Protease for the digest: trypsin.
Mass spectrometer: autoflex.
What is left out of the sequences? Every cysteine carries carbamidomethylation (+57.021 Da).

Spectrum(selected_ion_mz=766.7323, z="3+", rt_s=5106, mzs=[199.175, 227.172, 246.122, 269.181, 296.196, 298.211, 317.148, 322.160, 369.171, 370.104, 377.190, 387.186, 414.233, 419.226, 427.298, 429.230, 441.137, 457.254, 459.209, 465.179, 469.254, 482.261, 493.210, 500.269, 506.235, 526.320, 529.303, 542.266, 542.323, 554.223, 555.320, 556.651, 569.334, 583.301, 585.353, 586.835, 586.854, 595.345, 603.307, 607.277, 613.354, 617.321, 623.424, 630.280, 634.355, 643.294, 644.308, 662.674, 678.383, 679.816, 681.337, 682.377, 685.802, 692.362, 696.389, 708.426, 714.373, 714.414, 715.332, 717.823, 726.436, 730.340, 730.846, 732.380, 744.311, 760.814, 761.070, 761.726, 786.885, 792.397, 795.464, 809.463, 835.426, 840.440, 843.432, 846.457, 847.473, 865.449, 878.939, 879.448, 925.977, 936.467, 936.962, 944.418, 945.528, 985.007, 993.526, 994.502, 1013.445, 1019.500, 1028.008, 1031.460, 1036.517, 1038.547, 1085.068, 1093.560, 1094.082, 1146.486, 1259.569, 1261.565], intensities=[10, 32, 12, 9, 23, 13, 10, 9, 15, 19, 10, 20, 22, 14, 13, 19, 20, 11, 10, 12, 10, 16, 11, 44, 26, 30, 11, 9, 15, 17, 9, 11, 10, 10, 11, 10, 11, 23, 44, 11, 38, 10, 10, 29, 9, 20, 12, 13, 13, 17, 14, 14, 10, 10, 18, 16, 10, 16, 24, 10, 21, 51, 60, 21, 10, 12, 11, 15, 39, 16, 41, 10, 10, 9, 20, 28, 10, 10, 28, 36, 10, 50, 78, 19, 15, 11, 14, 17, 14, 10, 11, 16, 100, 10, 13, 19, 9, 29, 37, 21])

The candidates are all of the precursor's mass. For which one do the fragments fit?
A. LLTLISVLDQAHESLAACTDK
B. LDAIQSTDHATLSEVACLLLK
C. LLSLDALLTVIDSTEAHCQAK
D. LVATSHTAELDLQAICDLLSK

The answer is LLSLDALLTVIDSTEAHCQAK, option C.

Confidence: 0.99
Interpreted peaks:
b2: 227.172
b3-H2O: 296.196
int(ALL): 298.211
int(SLDA): 387.186
b4: 427.298
int(LSLD): 429.230
y4: 506.235
b5: 542.323
b6-H2O: 595.345
b6: 613.354
y11^2: 630.280
y5: 643.294
y12^2: 679.816
b7-H2O: 708.426
b7: 726.436
y13^2: 730.340
y13^2+i: 730.846
precursor-NH3^3: 761.070
y14^2: 786.885
y15^2: 843.432
y16^2: 878.939
y17^2: 936.467
y17^2+i: 936.962
y8: 944.418
y9-H2O: 1013.445
y19-NH3^2: 1028.008
y9: 1031.460
y19^2: 1036.517
y10: 1146.486
y11: 1259.569